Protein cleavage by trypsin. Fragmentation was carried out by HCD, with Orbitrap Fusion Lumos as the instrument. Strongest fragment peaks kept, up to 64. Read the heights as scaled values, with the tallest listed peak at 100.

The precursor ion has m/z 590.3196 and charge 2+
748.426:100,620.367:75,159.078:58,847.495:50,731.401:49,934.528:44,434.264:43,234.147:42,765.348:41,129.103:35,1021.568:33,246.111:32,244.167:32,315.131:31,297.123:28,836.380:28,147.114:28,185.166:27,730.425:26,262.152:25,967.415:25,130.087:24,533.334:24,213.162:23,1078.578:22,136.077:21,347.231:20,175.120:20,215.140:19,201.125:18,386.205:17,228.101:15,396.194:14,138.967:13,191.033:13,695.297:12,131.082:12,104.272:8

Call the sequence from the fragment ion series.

For the precursor at m/z 590.3196 in charge state 2+, the neutral mass is 1178.625 Da.

We read the y series from the C-terminus, starting from water plus a proton (19.018):
y1 147.114: +128.096 = K
y2 234.147: +87.033 = S
y3 347.231: +113.084 = L/I
y4 434.264: +87.033 = S
y5 533.334: +99.070 = V
y6 620.367: +87.033 = S
y7 748.426: +128.059 = Q
y8 847.495: +99.069 = V
y9 934.528: +87.033 = S
y10 1021.568: +87.040 = S
y11 1078.578: +57.010 = G
Step from the last y ion to MH+: 101.05 = T

b ladder from the N-terminus, baseline proton = 1.007:
b2 159.078: +158.071 = possibly A + S, or G + T
b3 246.111: +87.033 = S

The matching sequence is TGSSVQSVSLSK, which has a calculated mass of 1178.614 Da. Caveat: nothing in these steps tells L from I.

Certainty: 99%
Labelled peaks: y1 at 147.11 | y2 at 234.15 | y3 at 347.23 | y4 at 434.26 | y5 at 533.33 | y6 at 620.37 | y7 at 748.43 | y8 at 847.50 | y9 at 934.53 | y10 at 1021.57 | y11 at 1078.58 | b2 at 159.08 | b3 at 246.11 | y1-H2O at 129.10 | y1-NH3 at 130.09 | y7-NH3 at 731.40 | b3-H2O at 228.10 | b4-H2O at 315.13 | a2 at 131.08 | internal SL at 201.13